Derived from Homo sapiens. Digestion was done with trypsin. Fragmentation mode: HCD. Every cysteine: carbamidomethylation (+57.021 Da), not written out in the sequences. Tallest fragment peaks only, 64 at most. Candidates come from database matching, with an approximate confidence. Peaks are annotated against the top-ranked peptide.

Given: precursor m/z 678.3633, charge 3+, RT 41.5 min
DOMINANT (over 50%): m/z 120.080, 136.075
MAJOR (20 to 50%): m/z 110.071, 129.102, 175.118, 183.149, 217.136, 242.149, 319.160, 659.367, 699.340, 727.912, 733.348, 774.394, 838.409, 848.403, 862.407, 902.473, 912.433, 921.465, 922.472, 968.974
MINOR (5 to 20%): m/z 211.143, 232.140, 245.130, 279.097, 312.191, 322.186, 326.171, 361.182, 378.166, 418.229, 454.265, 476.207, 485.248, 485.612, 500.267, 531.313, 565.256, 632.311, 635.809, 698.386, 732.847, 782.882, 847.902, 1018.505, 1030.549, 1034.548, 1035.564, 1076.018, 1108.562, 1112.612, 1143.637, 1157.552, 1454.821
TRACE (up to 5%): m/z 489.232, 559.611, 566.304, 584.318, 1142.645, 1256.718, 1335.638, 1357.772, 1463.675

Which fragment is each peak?
m/z 319.160: y3
m/z 418.229: y4
m/z 531.313: y5
m/z 659.367: y7
m/z 774.394: y8
m/z 921.465: y9
m/z 1034.548: y10
m/z 566.304: y11++
m/z 454.265: b4
m/z 698.386: b6
m/z 902.473: b8
m/z 500.267: b9++
m/z 1112.612: b10
m/z 129.102: y1-H2O
m/z 242.149: internal-GAI
m/z 326.171: internal-PEV
m/z 120.080: imm(F)
m/z 922.472: y9 isotope

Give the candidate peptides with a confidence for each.
KPEVPFFGPLFDGAIVN(deam)GK
Probability: 95%

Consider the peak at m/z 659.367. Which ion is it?
That's y7 at m/z 659.367, in other words the last 7 residues (GAIVNGK), charge 1+.

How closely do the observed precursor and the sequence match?
Taking 678.3629 as the calculated m/z, the error equals +0.5 ppm.

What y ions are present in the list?
y3, y4, y5, y7, y8, y9, y10 and y11.

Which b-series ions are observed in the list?
b4, b6, b8, b9 and b10.